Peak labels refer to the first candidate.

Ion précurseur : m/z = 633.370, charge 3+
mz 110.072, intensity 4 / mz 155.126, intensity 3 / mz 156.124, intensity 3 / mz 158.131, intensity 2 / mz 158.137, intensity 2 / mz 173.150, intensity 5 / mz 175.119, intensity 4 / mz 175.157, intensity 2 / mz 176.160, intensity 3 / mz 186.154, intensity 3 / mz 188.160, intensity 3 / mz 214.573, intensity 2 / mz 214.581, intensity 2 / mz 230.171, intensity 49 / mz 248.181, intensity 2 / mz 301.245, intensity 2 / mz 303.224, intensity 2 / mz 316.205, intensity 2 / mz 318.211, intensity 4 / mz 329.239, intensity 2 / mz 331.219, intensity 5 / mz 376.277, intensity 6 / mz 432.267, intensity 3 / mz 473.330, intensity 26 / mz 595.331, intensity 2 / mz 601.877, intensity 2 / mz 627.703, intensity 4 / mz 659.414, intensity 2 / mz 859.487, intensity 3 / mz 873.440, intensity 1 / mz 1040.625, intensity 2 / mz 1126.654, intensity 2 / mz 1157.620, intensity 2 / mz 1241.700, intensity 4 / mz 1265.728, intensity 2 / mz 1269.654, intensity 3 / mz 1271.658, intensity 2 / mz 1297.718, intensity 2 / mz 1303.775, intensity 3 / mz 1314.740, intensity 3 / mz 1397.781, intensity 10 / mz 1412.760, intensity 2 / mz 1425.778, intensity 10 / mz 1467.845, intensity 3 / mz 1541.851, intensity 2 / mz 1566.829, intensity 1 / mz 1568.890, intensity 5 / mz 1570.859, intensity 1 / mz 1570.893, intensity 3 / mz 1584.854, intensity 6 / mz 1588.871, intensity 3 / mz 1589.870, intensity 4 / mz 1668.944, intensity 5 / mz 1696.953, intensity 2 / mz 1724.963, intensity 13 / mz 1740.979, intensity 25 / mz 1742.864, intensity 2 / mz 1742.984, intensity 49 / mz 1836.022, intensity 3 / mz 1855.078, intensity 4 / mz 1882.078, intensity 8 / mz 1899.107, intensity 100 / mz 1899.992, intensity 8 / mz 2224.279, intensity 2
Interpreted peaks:
376.277  y1 +K(tmt)
473.330  y2 +P
859.487  y6
1303.775  y8 +SK(tmt)
331.219  b1 +(tmt)-T
432.267  b2 +T
595.331  b3 +Y
1126.654  b6 +SK(tmt)S
1297.718  b8 +NG
1425.778  b9 +Q
303.224  a1
1397.781  a9
230.171  intact tag
What it could be:
1) (tmt)-TTYSK(tmt)SNGQPK(tmt) - high
Modifications: a TMT 6/10/11-plex tag on the N-terminus, a TMT 6/10/11-plex tag on K5 and a TMT 6/10/11-plex tag on K11; Matched intensity: 27%; Bond coverage: 8 of 10; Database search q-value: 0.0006; Protein's organism: Homo sapiens; Neutral mass: 1897.088 Da

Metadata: Sample origin: Homo sapiens. Conditions of this sample: strain: iPSC line with NKX2-1 GFP and SFTPC tdTomato reporters; material: iPSC-derived alveolar epithelial type 2 cells; genotype: doxycycline-inducible KRAS G12D in AAVS1; extract: whole proteome; tmt mix: doxycycline vs vehicle. The protease here was trypsin. Mass spectrometer used: Q Exactive HF-X. Charge deconvolution was applied to those fragments whose charge was readable.